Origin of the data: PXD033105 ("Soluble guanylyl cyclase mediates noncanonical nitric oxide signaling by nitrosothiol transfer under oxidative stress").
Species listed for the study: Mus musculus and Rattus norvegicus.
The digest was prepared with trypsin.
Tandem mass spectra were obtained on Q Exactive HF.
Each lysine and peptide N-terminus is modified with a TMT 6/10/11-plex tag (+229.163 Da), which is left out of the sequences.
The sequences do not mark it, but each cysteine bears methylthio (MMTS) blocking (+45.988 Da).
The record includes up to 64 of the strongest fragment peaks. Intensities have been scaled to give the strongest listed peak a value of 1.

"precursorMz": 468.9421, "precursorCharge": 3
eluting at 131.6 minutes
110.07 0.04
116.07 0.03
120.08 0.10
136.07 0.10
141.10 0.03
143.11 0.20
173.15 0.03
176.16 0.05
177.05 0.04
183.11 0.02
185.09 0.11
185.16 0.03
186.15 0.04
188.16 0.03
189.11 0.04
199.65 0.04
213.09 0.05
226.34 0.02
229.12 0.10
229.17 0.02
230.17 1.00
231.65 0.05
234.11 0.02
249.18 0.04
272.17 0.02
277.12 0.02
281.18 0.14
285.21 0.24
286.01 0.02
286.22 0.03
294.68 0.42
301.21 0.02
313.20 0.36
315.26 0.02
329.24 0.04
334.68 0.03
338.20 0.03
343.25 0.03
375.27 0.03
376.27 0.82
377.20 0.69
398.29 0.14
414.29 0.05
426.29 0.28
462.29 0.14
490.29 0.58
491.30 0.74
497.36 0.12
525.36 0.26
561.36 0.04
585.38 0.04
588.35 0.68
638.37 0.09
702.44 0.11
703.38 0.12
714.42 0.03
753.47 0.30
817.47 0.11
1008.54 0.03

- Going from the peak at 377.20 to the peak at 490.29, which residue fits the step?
  Subtraction gives 113.09, which matches the residue mass of leucine or isoleucine (L/I) (113.08).

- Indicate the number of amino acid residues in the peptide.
  The peptide is 8 residues long.

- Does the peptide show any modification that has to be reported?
  Yes. Modification(s): oxidation on M1.

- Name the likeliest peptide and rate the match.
  M(ox)LVIDPDK [firm, 99%]

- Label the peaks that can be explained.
  intact tag (230.17); y1+ (376.27); y2+ (491.30); b1+ (377.20); y3+ (588.35); b2+ (490.29); y3++ (294.68); b5-CH4SO+ (753.47); b2-CH4SO+ (426.29); b3-CH4SO+ (525.36); a2+ (462.29); y4+ (703.38); b4+ (702.44); b5+ (817.47); internal DP-CO (185.09); internal ID (229.12); internal DP (213.09); a3+ (561.36)